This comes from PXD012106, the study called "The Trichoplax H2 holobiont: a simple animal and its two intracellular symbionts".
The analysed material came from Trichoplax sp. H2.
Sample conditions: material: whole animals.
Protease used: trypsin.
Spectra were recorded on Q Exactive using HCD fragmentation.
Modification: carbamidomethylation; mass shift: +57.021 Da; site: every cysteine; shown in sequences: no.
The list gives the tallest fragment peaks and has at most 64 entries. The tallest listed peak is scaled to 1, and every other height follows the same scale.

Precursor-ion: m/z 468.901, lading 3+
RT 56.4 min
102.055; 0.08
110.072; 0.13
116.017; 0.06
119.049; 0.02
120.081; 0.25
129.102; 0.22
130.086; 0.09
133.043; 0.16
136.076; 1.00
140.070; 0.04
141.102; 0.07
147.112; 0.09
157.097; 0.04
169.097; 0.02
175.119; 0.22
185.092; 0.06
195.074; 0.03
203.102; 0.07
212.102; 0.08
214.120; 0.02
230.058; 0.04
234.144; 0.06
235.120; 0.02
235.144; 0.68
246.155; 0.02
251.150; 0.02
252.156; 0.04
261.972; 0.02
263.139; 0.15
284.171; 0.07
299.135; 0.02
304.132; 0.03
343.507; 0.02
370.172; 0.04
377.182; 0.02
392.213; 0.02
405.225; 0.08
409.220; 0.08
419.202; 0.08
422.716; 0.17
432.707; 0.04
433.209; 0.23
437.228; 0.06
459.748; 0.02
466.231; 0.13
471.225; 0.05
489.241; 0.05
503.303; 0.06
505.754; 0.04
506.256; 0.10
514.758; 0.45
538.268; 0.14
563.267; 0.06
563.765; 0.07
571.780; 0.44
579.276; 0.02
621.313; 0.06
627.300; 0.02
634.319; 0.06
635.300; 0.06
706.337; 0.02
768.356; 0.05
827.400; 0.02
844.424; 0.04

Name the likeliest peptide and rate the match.
YVNPSPEDATRR (prob. 0.99)

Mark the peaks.
102.055 Imm-E; 136.076 Imm-Y; 157.097 int PS-28; 175.119 y1; 185.092 int PS; 212.102 int NP; 214.120 int VN; 235.144 a2; 252.156 y4(2+); 263.139 b2; 299.135 int NPS; 343.507 y9(3+); 377.182 b3; 422.716 y7(2+); 466.231 y8(2+); 503.303 y4; 505.754 y9-18(2+); 514.758 y9(2+); 563.267 y10-17(2+); 563.765 y10-17(2+) isotope; 571.780 y10(2+); 621.313 y11(2+); 827.400 y7-17; 844.424 y7
Probable second peptide in the scan: IHMGVCAENSASK (3+, m/z 468.55): 147.112 y1; 234.144 y2; 251.150 b2; 392.213 y4; 506.256 y5; 635.300 y6; 706.337 y7